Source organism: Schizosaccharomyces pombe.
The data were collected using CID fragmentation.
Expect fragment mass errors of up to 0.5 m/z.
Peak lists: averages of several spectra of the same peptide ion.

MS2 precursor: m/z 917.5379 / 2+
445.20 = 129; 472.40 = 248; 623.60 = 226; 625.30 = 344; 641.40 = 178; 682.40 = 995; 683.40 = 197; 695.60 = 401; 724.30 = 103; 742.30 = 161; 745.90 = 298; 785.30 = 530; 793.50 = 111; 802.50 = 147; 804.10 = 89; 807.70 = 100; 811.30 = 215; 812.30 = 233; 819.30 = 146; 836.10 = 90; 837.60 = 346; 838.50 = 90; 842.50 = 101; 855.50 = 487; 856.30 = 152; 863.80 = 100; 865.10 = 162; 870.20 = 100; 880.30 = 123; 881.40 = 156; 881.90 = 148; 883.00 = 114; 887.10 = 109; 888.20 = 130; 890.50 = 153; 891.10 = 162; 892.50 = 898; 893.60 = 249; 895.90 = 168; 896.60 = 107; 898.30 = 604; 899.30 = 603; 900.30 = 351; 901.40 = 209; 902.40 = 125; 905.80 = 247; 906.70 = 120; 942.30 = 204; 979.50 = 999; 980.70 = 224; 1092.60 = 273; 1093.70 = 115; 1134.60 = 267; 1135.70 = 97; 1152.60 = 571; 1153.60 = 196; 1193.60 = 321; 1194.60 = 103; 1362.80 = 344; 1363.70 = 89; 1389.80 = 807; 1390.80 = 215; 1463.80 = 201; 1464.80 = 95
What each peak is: 979.50 (y9), 682.40 (y6), 892.50 (y8), 1389.80 (y13), 1152.60 (b11), 855.50 (b8), 695.60 (y13^2), 1362.80 (b13), 1193.60 (y11), 745.90 (y14^2), 1092.60 (y10), 1134.60 (b11-18), 893.60 (y8 M+1), 1390.80 (y13 M+1), 1463.80 (b14), 683.40 (y6 M+1), 1153.60 (b11 M+1), 641.40 (b6), 742.30 (b7), 802.50 (y15^2), 445.20 (b4), 1093.70 (y10 M+1), 724.30 (b7-18), 1194.60 (y11 M+1), 1135.70 (b11-18 M+1), 1464.80 (b14 M+1), 1363.70 (b13 M+1)
Proposed peptide: TEITPVTLSPIPITPVR - 0.99
PTMs: none
Elemental formula: C84H144N20O25
Calculated mass: 1833.0612 Da
Explained intensity: 55%
Bonds covered: 10 of 16
Protein: Vacuolar protein sorting-associated protein 54 (vps54, O14093)
Location: 57-73
Species: Schizosaccharomyces pombe